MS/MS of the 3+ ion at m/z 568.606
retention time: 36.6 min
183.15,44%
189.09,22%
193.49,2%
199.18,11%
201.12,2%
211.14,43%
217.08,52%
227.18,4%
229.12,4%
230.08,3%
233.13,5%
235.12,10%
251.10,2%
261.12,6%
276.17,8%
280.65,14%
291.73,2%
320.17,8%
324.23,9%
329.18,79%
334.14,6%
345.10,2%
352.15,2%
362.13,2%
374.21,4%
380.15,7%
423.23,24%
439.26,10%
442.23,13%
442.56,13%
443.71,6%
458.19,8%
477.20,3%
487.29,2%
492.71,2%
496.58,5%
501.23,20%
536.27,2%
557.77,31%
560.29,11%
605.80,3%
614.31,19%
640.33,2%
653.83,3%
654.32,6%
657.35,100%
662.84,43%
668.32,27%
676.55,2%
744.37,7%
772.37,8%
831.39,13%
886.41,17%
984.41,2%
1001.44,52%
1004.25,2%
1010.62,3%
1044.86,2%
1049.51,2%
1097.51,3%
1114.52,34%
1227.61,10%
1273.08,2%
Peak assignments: {"y2": 276.17, "y3": 423.23, "y4": 560.29, "y4^2": 280.65, "y5": 657.35, "y5^2": 329.18, "y6": 772.37, "y7": 886.41, "y7^2": 443.71, "y8": 1001.44, "y8^2": 501.23, "y9": 1114.52, "y9^2": 557.77, "y10": 1227.61, "y10^2": 614.31, "y11^2": 662.84, "y11^3": 442.23, "y12^2": 744.37, "y12^3": 496.58, "b2": 217.08, "b3": 380.15, "b4": 477.20, "y5-17": 640.33, "y5-18^2": 320.17, "y8-17": 984.41, "y8-17^2": 492.71, "y9-17": 1097.51, "y10-17^2": 605.80, "y11-18^2": 653.83, "y11-17^2": 654.32, "b3-18": 362.13, "a2": 189.09, "a3": 352.15, "internal-PL-28": 183.15, "internal-LI-28": 199.18, "internal-ID-28": 201.12, "internal-PL": 211.14, "internal-LI": 227.18, "internal-ID": 229.12, "internal-DN": 230.08, "internal-YP-28": 233.13, "internal-PH": 235.12, "internal-YP": 261.12, "internal-PLI": 324.23, "internal-DND": 345.10, "internal-YPL": 374.21, "internal-PLID": 439.26, "internal-IDND": 458.19, "internal-YPLI": 487.29, "internal-PLIDND": 668.32, "y11^3+i": 442.56}
Potential peptides:
  TDYPLIDNDPHFTR [firm]
Modified residues: none
Matched intensity: 95%
Backbone bonds with an ion: 11 of 13
Organism: Chaetomium thermophilum

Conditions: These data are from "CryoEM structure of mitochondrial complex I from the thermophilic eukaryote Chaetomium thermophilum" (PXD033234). The sample was taken from Thermochaetoides thermophila. Recorded for this sample: material: purified mitochondrial complex I. The digest was prepared with trypsin. Setup: Orbitrap Fusion Lumos, HCD.